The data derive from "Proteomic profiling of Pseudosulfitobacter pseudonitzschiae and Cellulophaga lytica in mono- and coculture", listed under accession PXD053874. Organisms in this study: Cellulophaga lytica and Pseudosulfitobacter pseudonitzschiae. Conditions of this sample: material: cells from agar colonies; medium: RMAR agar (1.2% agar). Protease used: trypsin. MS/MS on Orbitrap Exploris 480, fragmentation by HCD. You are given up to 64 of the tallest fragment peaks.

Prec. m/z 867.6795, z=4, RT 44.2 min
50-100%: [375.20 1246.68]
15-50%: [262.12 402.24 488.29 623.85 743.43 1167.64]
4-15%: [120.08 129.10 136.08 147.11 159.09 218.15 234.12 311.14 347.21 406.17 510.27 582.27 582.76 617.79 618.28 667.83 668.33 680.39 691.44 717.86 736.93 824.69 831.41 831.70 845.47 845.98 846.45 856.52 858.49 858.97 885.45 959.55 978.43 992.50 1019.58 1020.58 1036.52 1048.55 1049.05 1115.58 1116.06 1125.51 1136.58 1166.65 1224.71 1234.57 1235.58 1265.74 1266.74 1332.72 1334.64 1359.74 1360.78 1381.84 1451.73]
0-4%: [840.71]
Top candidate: STTEKNGMEFISADGQDDINKQVAAVEDLITK
ID confidence: 60%
Other possibilities: another sequence or form [40%]
Measured neutral mass: 3466.689 Da
Assigned peaks: 120.08 F immonium; 129.10 y1-H2O; 147.11 y1; 959.55 y9; 978.43 b9; 1036.52 y19(2+); 1115.58 y21(2+); 1125.51 b10